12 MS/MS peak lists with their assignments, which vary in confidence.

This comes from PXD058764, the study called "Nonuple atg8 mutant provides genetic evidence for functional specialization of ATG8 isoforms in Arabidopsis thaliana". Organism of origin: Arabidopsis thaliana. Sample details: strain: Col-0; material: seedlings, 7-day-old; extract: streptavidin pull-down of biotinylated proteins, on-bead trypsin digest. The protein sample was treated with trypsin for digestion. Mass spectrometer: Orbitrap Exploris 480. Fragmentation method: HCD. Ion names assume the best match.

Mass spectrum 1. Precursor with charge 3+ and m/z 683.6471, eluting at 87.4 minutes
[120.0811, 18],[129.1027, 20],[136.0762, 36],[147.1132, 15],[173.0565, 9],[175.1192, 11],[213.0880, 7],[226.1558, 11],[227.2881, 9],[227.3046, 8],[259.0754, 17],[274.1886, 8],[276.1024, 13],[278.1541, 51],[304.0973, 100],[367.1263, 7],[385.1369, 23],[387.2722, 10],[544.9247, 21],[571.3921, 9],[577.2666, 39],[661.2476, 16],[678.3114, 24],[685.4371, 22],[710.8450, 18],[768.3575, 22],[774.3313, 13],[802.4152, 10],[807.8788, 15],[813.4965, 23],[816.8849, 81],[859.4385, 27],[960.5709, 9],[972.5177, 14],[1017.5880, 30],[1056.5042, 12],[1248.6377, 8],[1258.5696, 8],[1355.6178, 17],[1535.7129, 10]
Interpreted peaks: {"y1 +K": 147.1132, "y2 +M": 278.1541, "y5 +PSD": 577.2666, "y7 +PK": 802.4152, "y8 +G": 859.4385, "y9 +L": 972.5177, "y11 +FE": 1248.6377, "y13^2+ +GD": 710.8450, "y14 +N[Deamidated]": 1535.7129, "y14^2+": 768.3575, "y15^2+ +P": 816.8849, "b2 +DG": 173.0565, "b3 +M": 304.0973, "y1-18": 129.1027, "y15-18^2+": 807.8788, "a3": 276.1024, "int(PN[Deamidated])": 213.0880, "int(PK)": 226.1558, "int(PN[Deamidated]GD)": 385.1369, "int(PN[Deamidated]GDFE)": 661.2476, "immonium F": 120.0811}
Proposed sequence: DGMLPN[Deamidated]GDFELGPKPSDMK
Estimated probability: 0.99
Next best: none
Modifications: deamidation on N6 | Intensity explained: 64% | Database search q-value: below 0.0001 | Stretches of unproven order: D1-G2, G7-D8, F9-E10, P13-K14, P15-D17

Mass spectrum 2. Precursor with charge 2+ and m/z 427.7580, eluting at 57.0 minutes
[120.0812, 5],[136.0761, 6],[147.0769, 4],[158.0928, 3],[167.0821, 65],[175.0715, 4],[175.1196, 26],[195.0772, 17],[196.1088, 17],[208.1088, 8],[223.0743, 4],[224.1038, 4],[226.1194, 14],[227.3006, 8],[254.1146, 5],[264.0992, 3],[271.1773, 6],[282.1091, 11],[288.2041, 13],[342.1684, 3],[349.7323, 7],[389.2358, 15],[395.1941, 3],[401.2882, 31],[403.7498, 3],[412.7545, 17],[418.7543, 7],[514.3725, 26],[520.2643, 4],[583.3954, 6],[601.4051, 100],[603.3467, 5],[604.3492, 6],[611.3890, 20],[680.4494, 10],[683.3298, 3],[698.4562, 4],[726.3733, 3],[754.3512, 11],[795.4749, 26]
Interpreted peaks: {"y1 +R": 175.1196, "y2 +L": 288.2041, "y3 +L": 401.2882, "y4 +L": 514.3725, "y5 +S": 601.4051, "y6 +P": 698.4562, "y6^2+": 349.7323, "b3 +S[Dehydrated]SP": 254.1146, "y1-17": 158.0928, "y2-17": 271.1773, "y5-18": 583.3954, "y6-18": 680.4494, "a3": 226.1194, "parent-18^2+": 418.7543}
Proposed sequence: S[Dehydrated]SPSLLLR
Estimated probability: 0.45
Next best: SS[Dehydrated]PSLLLR, 0.45
Localization is not certain.
From protein: Sucrose-phosphate synthase 1 (SPS1, Q94BT0)

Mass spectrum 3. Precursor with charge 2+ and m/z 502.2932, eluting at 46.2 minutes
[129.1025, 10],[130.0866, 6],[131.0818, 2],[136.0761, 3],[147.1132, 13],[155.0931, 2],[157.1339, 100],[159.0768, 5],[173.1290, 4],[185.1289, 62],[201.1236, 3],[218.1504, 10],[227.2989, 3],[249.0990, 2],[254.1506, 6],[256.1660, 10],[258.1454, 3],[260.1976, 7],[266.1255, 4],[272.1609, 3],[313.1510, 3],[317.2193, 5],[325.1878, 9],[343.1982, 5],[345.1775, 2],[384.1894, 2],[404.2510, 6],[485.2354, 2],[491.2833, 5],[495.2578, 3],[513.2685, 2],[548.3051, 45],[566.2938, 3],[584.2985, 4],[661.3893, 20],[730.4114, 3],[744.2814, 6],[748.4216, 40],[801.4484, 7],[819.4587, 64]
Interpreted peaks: {"y1 +K": 147.1132, "y2 +A": 218.1504, "y3 +V": 317.2193, "y4 +S": 404.2510, "y5 +S": 491.2833, "y6 +G": 548.3051, "y7 +I": 661.3893, "y8 +S": 748.4216, "y9 +A": 819.4587, "b2 +AL": 185.1289, "b3 +A": 256.1660, "b4 +S": 343.1982, "y1-18": 129.1025, "y1-17": 130.0866, "y2-17": 201.1236, "y8-18": 730.4114, "y9-18": 801.4484, "b4-18": 325.1878, "a2": 157.1339, "int(AS-28)": 131.0818, "int(AS)": 159.0768, "int(LAS-18)": 254.1506, "int(SIG)": 258.1454, "int(LAS)": 272.1609, "int(SIGS)": 345.1775}
Proposed sequence: ALASIGSSVAK
Estimated probability: 0.99
Next best: none
Modifications: none | Intensity explained: 90% | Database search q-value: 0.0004 | Stretches of unproven order: A1-L2

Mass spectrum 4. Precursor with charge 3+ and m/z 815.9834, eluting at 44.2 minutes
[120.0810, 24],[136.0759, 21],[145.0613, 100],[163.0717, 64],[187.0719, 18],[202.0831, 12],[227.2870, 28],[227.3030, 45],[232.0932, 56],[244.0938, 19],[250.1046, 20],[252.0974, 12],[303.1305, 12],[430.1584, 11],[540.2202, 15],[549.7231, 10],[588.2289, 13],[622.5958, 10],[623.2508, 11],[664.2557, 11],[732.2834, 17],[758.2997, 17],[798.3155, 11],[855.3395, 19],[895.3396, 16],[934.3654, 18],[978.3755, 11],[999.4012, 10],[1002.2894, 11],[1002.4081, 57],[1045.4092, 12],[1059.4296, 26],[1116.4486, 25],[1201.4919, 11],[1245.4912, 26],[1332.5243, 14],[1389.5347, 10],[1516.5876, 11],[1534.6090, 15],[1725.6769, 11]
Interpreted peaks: {"y2 +GS": 163.0717, "y3 +S": 250.1046, "b3 +GGS": 202.0831, "b7": 540.2202, "b11": 798.3155, "b12 +G": 855.3395, "b13 +F": 1002.4081, "b14 +G": 1059.4296, "b15 +G": 1116.4486, "b16 +E": 1245.4912, "b16^2+": 623.2508, "b17 +S": 1332.5243, "b18 +G": 1389.5347, "b24^2+": 934.3654, "y2-18": 145.0613, "y3-18": 232.0932, "y4-18": 303.1305, "y9-18": 732.2834, "y10-18": 895.3396, "b15-18^2+": 549.7231, "b20-18^2+": 758.2997, "int(GE)": 187.0719, "int(GGE)": 244.0938, "immonium F": 120.0810, "immonium Y": 136.0759}
Proposed sequence: GGSGGSHGGGSGFGGESGGSYGGGEEASGS
Estimated probability: 0.90
Next best: none
Modifications: none | Intensity explained: 74% | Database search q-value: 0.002 | From protein: Keratin, type I cytoskeletal 9 (KRT9, P35527) | Stretches of unproven order: G1-S3, G4-H7, G8-S11, G19-G24, E25-A27, G29-S30

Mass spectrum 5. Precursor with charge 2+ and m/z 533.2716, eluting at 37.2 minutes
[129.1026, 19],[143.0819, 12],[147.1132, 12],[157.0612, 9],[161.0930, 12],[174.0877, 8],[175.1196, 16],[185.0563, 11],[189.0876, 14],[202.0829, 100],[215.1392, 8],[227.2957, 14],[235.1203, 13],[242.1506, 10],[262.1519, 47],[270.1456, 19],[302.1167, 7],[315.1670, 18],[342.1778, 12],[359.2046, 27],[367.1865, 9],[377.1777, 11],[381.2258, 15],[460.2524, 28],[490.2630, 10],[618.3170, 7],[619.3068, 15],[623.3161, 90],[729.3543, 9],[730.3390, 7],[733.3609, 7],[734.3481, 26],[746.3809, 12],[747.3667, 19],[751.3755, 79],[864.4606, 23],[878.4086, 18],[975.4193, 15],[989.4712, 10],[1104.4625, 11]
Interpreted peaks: {"y1 +R": 175.1196, "y2 +S": 262.1519, "y3 +P": 359.2046, "y4 +T": 460.2524, "y5 +Y": 623.3161, "y6 +Q": 751.3755, "y7 +I": 864.4606, "b2 +SN": 202.0829, "b3 +I": 315.1670, "y3-17": 342.1778, "y6-18": 733.3609, "y6-17": 734.3481, "y6-18^2+": 367.1865, "b2-17": 185.0563, "a2": 174.0877, "int(IQ)": 242.1506}
Proposed sequence: SNIQYTPSR
Estimated probability: 0.99
Next best: none
Modifications: none | Intensity explained: 63% | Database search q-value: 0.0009 | Stretches of unproven order: S1-N2

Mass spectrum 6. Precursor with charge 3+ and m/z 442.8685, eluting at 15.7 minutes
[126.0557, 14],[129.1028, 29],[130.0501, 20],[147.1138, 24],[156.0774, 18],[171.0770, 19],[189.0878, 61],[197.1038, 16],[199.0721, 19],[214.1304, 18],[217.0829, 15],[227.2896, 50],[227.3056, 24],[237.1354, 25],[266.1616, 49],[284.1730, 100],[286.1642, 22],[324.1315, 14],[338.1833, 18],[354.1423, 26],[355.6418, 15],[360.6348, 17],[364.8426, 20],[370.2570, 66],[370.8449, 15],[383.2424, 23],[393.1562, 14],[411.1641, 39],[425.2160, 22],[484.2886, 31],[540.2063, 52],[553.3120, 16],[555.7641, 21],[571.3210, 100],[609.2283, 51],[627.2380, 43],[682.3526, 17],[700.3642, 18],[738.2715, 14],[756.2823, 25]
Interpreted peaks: {"y1 +K": 147.1138, "y2 +H": 284.1730, "y3 +V": 383.2424, "y4 +T": 484.2886, "y5 +S": 571.3210, "y5^2+": 286.1642, "y6 +E": 700.3642, "y10^2+": 555.7641, "y10^3+": 370.8449, "b2 +SQ[Deamidated]": 217.0829, "b3 +H": 354.1423, "b4 +G": 411.1641, "b5 +E": 540.2063, "b6 +S": 627.2380, "b7 +E": 756.2823, "y1-18": 129.1028, "y2-18": 266.1616, "y5-18": 553.3120, "y6-18": 682.3526, "b2-18": 199.0721, "b4-18": 393.1562, "b6-18": 609.2283, "b7-18": 738.2715, "a2": 189.0878, "int(VH)": 237.1354, "int(Q[Deamidated]HG)": 324.1315, "int(TVH)": 338.1833, "int(STVH)": 425.2160}
Proposed sequence: SQ[Deamidated]HGESESTVHK
Estimated probability: 0.95
Next best: none
Modifications: deamidation on Q2 | Intensity explained: 75% | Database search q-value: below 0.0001 | From protein: Filaggrin-2 (FLG2, Q5D862) | Stretches of unproven order: S1-Q2

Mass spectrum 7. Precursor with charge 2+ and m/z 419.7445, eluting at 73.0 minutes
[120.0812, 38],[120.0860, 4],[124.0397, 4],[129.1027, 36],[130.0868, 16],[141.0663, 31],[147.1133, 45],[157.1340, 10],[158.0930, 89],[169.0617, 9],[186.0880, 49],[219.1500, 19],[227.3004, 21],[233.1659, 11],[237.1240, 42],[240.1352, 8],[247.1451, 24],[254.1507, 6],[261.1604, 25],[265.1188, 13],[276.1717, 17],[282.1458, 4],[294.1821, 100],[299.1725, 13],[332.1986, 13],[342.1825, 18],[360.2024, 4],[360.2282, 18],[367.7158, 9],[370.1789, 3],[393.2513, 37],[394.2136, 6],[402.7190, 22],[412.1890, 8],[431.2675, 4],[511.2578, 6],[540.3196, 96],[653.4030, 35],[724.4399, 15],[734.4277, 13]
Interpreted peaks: {"y1 +K": 147.1133, "y2 +F": 294.1821, "y3 +V": 393.2513, "y4 +F": 540.3196, "y5 +I": 653.4030, "y6 +A": 724.4399, "b2 +NA": 186.0880, "b3 +I": 299.1725, "y1-18": 129.1027, "y1-17": 130.0868, "y2-18": 276.1717, "b2-17": 169.0617, "b3-17": 282.1458, "a2": 158.0930, "int(FV-28)": 219.1500, "int(IF-28)": 233.1659, "int(FV)": 247.1451, "int(IF)": 261.1604, "int(AIF)": 332.1986, "int(IFV)": 360.2282, "int(FVF)": 394.2136, "int(AIFV)": 431.2675, "immonium F": 120.0812}
Proposed sequence: NAIFVFK
Estimated probability: 0.99
Next best: none
Modifications: none | Intensity explained: 76% | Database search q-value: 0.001 | Stretches of unproven order: none

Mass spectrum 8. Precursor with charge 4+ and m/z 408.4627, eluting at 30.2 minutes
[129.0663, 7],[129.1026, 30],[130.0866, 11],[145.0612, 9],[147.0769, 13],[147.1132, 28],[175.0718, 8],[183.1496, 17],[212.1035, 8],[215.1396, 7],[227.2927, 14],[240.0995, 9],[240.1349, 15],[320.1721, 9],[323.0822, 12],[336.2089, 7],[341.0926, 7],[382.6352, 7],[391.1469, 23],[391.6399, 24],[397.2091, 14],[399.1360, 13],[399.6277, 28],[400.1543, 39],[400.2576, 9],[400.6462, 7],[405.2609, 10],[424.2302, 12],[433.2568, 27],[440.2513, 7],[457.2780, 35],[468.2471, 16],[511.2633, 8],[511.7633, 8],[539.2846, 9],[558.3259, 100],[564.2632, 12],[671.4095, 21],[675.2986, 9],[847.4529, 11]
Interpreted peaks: {"y1 +K": 147.1132, "y7": 847.4529, "y7^2+": 424.2302, "y9^2+ +SS": 511.2633, "b4": 397.2091, "b5 +A": 468.2471, "b6 +A": 539.2846, "y1-18": 129.1026, "y1-17": 130.0866, "a2": 183.1496, "a5": 440.2513, "y9^2+ M+1": 511.7633}
Proposed sequence: PIEGAAASSSQEEVKK
Estimated probability: 0.90
Next best: none
Modifications: none | Intensity explained: 26% | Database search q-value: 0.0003 | Stretches of unproven order: P1-G4, S10-K15

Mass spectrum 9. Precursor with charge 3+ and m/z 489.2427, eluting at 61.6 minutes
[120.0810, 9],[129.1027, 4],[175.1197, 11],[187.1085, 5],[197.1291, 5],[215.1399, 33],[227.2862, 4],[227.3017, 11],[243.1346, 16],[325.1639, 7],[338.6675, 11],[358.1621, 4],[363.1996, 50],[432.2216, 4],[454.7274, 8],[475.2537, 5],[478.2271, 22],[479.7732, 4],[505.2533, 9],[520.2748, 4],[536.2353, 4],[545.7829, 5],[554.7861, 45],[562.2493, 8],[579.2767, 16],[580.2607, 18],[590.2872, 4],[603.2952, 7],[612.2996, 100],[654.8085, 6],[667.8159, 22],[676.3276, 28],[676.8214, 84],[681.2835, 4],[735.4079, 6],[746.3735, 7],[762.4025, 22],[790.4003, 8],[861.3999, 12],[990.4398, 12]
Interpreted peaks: no assignments
Proposed sequence: no confident match

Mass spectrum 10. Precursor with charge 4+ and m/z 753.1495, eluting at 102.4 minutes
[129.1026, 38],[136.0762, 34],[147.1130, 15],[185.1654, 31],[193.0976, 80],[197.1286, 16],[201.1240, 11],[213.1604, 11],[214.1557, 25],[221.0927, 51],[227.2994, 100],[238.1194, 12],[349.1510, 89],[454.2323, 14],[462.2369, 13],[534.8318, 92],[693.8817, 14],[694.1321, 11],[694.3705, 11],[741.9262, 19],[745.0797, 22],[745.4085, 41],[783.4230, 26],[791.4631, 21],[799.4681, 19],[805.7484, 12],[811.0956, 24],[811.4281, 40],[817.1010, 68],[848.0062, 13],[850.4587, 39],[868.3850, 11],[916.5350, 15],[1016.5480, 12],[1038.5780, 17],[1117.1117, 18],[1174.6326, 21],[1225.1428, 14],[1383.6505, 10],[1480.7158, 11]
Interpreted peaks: {"y1 +K": 147.1130, "y8": 799.4681, "y10^2+ +LR": 534.8318, "y13^2+ +LWD": 741.9262, "y14^2+ +V": 791.4631, "y15^2+ +L": 848.0062, "y16^2+ +H": 916.5350, "y20^2+": 1117.1117, "y20^3+": 745.0797, "y21^2+ +N[Deamidated]": 1174.6326, "y21^3+": 783.4230, "y22^2+ +T": 1225.1428, "y22^3+": 817.1010, "b2 +GY": 221.0927, "b3 +Q": 349.1510, "b4 +I": 462.2369, "y1-18": 129.1026, "a2": 193.0976, "int(IV-28)": 185.1654, "int(VT)": 201.1240, "int(IV)": 213.1604, "immonium Y": 136.0762, "y20^3+ M+1": 745.4085}
Proposed sequence: GYQIVTN[Deamidated]GTENHLVLWDLRPLGLTGNK
Estimated probability: 0.35
Next best: none

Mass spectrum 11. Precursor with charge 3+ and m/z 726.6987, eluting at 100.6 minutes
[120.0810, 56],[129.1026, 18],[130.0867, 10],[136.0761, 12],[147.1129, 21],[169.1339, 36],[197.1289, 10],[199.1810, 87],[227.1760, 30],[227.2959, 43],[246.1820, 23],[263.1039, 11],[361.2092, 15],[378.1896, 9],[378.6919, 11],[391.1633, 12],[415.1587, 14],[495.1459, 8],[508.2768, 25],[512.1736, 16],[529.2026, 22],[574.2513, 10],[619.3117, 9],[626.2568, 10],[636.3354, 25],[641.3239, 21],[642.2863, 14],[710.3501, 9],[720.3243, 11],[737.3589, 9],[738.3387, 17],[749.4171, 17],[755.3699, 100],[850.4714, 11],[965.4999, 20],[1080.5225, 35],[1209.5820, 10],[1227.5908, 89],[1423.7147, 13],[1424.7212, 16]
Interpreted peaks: {"y1 +K": 147.1129, "y2 +V": 246.1820, "y3 +D": 361.2092, "y4 +F": 508.2768, "y5 +Q": 636.3354, "y6 +L": 749.4171, "y7 +T": 850.4714, "y8 +D": 965.4999, "y9 +D": 1080.5225, "y10 +F": 1227.5908, "y12 +PV": 1423.7147, "b2 +II": 227.1760, "b7": 641.3239, "b8 +N": 755.3699, "y1-18": 129.1026, "y1-17": 130.0867, "y5-17": 619.3117, "y10-18": 1209.5820, "b8-18": 737.3589, "b8-17": 738.3387, "a2": 199.1810, "int(PV-28)": 169.1339, "int(PV)": 197.1289, "int(FD)": 263.1039, "int(QFD)": 391.1633, "int(PVFDD)": 574.2513, "immonium F": 120.0810, "y12 M+1": 1424.7212}
Proposed sequence: IIN[Deamidated]GGGQNPVFDDTLQFDVK
Estimated probability: 0.90
Next best: IINGGGQ[Deamidated]NPVFDDTLQFDVK, 0.05
Localization is not certain.
Modifications: deamidation on N3 | Intensity explained: 81% | Stretches of unproven order: N3-Q7, P9-V10

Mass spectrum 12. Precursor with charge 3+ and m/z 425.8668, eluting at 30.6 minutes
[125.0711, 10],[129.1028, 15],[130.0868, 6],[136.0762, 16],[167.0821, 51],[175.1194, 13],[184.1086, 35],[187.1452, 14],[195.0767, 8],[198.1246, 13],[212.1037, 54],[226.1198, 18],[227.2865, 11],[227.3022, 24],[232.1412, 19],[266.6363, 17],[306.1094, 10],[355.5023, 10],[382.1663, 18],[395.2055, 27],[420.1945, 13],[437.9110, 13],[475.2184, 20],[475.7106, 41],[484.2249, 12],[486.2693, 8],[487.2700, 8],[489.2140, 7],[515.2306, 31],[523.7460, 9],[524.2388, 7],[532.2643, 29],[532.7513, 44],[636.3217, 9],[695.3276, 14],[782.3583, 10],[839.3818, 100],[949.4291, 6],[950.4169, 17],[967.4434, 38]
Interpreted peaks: {"y1 +R": 175.1194, "y2 +G": 232.1412, "y3 +Y": 395.2055, "y4 +H": 532.2643, "y4^2+": 266.6363, "y5 +Y": 695.3276, "y6 +S": 782.3583, "y7 +G": 839.3818, "y7^2+": 420.1945, "y8 +Q": 967.4434, "y8^2+": 484.2249, "y9^2+ +P": 532.7513, "y9^3+": 355.5023, "b2 +PN": 212.1037, "y8-18": 949.4291, "y8-17": 950.4169, "y8-18^2+": 475.2184, "y8-17^2+": 475.7106, "y9-18^2+": 523.7460, "y9-17^2+": 524.2388, "b2-17": 195.0767, "a2": 184.1086, "int(PQ-28)": 198.1246, "int(PQ)": 226.1198, "immonium Y": 136.0762}
Proposed sequence: PNPQGSYHYGR
Estimated probability: 0.99
Next best: none
Modifications: none | Intensity explained: 72% | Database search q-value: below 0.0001 | Stretches of unproven order: P1-N2